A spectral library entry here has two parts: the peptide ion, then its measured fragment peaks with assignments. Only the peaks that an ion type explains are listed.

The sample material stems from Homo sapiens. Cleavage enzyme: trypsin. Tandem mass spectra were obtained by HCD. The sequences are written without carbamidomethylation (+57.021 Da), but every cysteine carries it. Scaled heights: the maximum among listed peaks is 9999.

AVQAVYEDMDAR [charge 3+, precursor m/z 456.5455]
136.075, int 8163 Imm-Y
143.117, int 3410 a2
158.092, int 451 y1-17
159.076, int 492 internal DA-28
171.112, int 1705 b2
175.118, int 1588 y1
187.071, int 318 internal DA
200.102, int 1147 internal QA
219.079, int 701 internal DM-28
228.133, int 452 internal VQ
229.129, int 569 y2-17
246.155, int 9999 y2
247.074, int 323 internal DM
265.118, int 1036 internal YE-28
281.160, int 385 b3-18
282.144, int 576 b3-17
293.112, int 1221 internal YE
299.170, int 4860 b3
342.213, int 419 a4
353.180, int 798 b4-17
361.182, int 4912 y3
370.207, int 5864 b4
408.139, int 843 internal YED
441.280, int 754 a5
469.275, int 2104 b5
492.222, int 3347 y4
589.236, int 364 y5-18
607.249, int 6757 y5
718.280, int 1712 y6-18
736.290, int 3020 y6
899.353, int 1586 y7
998.424, int 522 y8
How sure: 0.99